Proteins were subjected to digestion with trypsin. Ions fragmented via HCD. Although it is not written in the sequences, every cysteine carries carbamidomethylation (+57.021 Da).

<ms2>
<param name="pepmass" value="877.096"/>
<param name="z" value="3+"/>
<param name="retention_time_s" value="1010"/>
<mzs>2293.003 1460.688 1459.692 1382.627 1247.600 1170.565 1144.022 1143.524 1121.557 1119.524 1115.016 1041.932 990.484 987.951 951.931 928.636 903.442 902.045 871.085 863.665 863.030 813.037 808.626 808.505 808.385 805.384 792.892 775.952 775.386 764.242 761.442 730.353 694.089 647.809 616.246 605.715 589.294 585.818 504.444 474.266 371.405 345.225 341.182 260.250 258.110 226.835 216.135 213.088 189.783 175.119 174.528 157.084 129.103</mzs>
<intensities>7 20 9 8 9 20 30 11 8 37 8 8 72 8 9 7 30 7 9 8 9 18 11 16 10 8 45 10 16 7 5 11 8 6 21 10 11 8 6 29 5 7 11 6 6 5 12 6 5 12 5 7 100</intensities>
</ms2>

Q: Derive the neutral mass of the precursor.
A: 2628.266 Da, found by subtracting 1.00728 from the m/z and multiplying the difference by 3.

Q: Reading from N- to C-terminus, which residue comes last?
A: Arginine, i.e. R.

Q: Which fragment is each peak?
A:
y1+ 175.119
y3+ 345.225
y4+ 474.266
y5+ 589.294
y7+ 775.386
y9+ 903.442
y10+ 990.484
y11+ 1119.524
y12+ 1247.600
y14+ 1459.692
y14++ 730.353
y18++ 951.931
y22++ 1115.016
y23++ 1143.524
y24+++ 805.384
b2+ 216.135
b12+ 1170.565
p-H2O+++ 871.085
int. PD 213.088
int. EQ 258.110
int. PDK 341.182

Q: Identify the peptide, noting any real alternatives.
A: {"KSKGPSAAGEQEPDKESGASVDEVAR": 0.99}